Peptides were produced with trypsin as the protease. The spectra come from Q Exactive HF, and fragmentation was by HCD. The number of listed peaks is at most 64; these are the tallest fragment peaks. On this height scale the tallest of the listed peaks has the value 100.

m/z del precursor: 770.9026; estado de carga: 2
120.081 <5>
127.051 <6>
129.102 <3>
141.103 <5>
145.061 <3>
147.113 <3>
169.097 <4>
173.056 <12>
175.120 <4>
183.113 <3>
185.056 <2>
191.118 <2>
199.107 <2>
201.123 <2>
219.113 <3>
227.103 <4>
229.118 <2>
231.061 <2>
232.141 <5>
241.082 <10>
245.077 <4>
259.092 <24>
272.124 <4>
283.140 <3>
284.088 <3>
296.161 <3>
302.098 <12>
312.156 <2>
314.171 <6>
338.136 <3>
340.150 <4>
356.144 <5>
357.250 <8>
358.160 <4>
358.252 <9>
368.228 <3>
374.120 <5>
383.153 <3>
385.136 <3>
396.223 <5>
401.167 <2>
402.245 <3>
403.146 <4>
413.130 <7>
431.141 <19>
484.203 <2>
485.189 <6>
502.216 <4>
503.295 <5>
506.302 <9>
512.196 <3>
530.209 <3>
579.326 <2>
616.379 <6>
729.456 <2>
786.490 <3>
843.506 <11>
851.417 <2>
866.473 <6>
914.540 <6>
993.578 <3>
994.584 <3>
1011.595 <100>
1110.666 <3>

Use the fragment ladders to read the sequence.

The precursor at m/z 770.9026 with charge 2+ has a neutral mass of 1539.791 Da.

Stepping through the y ions from the C-terminus, beginning from water plus a proton (19.018):
y1 175.120: +156.102 = R
y2 232.141: +57.021 = G
y4 402.245: +170.104 = a gap that could be A + V, or G + L/I
y5 503.295: +101.050 = T
y6 616.379: +113.084 = L/I
y7 729.456: +113.077 = L/I
y8 786.490: +57.034 = G
y9 843.506: +57.016 = G
y10 914.540: +71.034 = A
y11 1011.595: +97.055 = P
y12 1110.666: +99.071 = V
Going from the last y ion to the whole peptide (MH+): 430.13 = a stretch of undetermined residues

With a proton (1.007) as the starting point, the b ladder from the N-terminus reads:
b2 173.056: +172.049 = a gap that could be D + G
b3 302.098: +129.042 = E
b4 431.141: +129.043 = E
b5 530.209: +99.068 = V

Sequence with mass gaps: {172.049}EEVPAGGLLT{170.104}GR. Leu and Ile weigh the same, so both are written L.

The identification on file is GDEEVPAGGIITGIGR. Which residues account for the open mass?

GD weighs 172.048, for the gap of 172.049.
GI weighs 170.106, for the gap of 170.104.
Whole peptide: calculated 1539.789 Da, measured 1539.791.

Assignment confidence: very strong, 99%
Fragment assignments: 141.103 int PA-CO, 145.061 a2, 169.097 int PA, 173.056 b2, 175.120 y1, 201.123 int EV-CO, 229.118 int EV, 232.141 y2, 241.082 int EE-H2O, 245.077 int DE, 259.092 int EE, 283.140 int PAGG, 284.088 b3-H2O, 302.098 b3, 340.150 int EEV-H2O, 358.160 int EEV, 374.120 int DEE, 396.223 int PAGGI, 402.245 y4, 403.146 a4, 413.130 b4-H2O, 431.141 b4, 502.216 a5, 503.295 y5, 506.302 y11^2+, 512.196 b5-H2O, 530.209 b5, 616.379 y6, 729.456 y7, 786.490 y8, 843.506 y9, 914.540 y10, 993.578 y11-H2O, 994.584 y11-H2O 13C, 1011.595 y11, 1110.666 y12